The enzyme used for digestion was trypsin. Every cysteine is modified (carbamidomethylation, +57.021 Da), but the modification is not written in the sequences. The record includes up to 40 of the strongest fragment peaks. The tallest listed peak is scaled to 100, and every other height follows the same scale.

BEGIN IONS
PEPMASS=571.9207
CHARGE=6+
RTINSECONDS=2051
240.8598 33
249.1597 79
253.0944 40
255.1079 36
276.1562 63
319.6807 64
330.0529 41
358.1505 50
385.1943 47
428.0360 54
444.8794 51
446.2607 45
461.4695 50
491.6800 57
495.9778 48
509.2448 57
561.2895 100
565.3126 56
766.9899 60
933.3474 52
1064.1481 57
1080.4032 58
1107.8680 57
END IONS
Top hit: LTNHSLYLYGHCAEGDCREDEHAHDAVEK, probability 60%; something unlisted, probability 40%
Measured neutral mass: 3425.481 Da
Peak identities: 276.1562 -> y(2), 446.2607 -> y(4), 561.2895 -> y(5), 385.1943 -> y(7)^2+, 509.2448 -> y(9)-18^2+, 358.1505 -> int. YGH